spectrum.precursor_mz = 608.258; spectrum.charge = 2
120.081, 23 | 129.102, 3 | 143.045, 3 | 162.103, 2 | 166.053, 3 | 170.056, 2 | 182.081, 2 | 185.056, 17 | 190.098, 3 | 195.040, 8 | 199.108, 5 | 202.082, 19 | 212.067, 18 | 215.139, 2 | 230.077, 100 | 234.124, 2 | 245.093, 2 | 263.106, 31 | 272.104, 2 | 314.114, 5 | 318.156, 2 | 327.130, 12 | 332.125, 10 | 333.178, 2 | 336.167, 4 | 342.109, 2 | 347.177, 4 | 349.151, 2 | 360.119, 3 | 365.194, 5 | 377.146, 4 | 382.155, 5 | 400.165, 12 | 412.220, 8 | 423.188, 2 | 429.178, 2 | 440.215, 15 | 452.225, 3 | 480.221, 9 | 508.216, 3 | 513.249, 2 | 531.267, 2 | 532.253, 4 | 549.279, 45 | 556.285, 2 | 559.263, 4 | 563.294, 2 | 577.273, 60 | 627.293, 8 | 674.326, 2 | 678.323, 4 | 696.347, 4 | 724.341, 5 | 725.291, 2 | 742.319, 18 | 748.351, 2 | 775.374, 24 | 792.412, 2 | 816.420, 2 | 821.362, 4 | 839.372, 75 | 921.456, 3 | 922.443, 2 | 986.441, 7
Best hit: DNFPDNLHPM[Oxidation] [99%]
Modified residues: oxidation on M10
Formula: C52H74N14O18S
Calculated mass: 1214.5026 Da
Explained intensity: 75%
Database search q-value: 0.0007
Organism: Caenorhabditis elegans
Termini: one end was not made by the enzyme
Residues the ladder does not order: D1-N2
Ions assigned: Imm-F (120.081), y1 (166.053), y2-64 (199.108), a2 (202.082), b2-18 (212.067), b2 (230.077), y2-18 (245.093), y2 (263.106), internal PDN (327.130), y3-64 (336.167), a3 (349.151), b3-17 (360.119), internal NLH (365.194), b3 (377.146), y3-18 (382.155), y3 (400.165), internal PDNL (440.215), internal DNLH (480.221), y4 (513.249), y5-64 (563.294), internal PDNLH (577.273), y5 (627.293), internal PDNLHP (674.326), y6-64 (678.323), y6-17 (725.291), y6 (742.319), y7-64 (775.374), y7-18 (821.362), y7 (839.372), y8-64 (922.443), y8 (986.441)

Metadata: The sample under study is from Caenorhabditis elegans. Recorded for this sample: strain: syp-4::ha(ie29); gfp::cosa-1(meIs8); genotype: HA-tagged SYP-4, GFP-tagged COSA-1; material: meiotic nuclei from germline; time: young adult (48 hours after L1); medium: peptone-enriched nematode growth medium with E. coli OP50; treatment: bait: anti-HA antibody (SYP-4::HA); extract: anti-HA immunoprecipitation, in-gel digestion. The digesting enzyme was chymotrypsin.